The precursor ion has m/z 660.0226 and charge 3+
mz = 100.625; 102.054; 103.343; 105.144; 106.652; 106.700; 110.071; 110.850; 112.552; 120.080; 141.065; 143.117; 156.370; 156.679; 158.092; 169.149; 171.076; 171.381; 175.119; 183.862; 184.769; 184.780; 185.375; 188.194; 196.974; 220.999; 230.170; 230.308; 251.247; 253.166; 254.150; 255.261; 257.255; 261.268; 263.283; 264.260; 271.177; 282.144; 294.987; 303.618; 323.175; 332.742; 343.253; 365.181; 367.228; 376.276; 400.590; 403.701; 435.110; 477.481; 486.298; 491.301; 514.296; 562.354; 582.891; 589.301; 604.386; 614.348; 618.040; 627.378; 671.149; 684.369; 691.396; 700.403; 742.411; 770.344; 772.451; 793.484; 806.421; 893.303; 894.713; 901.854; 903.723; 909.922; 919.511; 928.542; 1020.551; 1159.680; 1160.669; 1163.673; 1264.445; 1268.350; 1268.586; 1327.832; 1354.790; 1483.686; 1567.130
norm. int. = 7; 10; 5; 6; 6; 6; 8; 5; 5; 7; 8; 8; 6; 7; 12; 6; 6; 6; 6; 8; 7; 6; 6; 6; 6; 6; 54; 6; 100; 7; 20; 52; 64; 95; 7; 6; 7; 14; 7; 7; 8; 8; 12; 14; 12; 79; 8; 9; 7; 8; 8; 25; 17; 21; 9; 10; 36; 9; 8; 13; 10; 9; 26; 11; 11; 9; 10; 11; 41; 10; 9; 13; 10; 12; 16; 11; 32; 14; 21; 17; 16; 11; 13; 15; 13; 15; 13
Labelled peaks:
376.276	y1
491.301	y2
604.386	y3
806.421	y12²⁺
367.228	b1
514.296	b2
627.378	b3
742.411	b4
486.298	a2
102.054	Imm-E
110.071	Imm-H
120.080	Imm-F
230.170	cleaved tag
Best candidate: [+229.1629]-HFIDDTTSEVLDK[+229.1629], confident, 99%
Modifications: a TMT 6/10/11-plex tag on the N-terminus and a TMT 6/10/11-plex tag on K13; Elemental formula: C82[13C]8H142N18[15N]2O29; Theoretical neutral mass: 1977.0461 Da; Explained intensity: 24%; Bond coverage: 7 of 12; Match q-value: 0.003

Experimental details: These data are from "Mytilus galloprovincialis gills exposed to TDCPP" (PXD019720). Source species: Mytilus galloprovincialis. Experimental condition: run type: fraction series; material: gills; mixed conditions: control, solvent control (acetone) and TDCPP 10 µg/L at 7 and 28 days; extract: high pH reversed-phase peptide fraction; fraction: fraction 3. Protease used: trypsin. Spectra from LTQ Orbitrap Elite.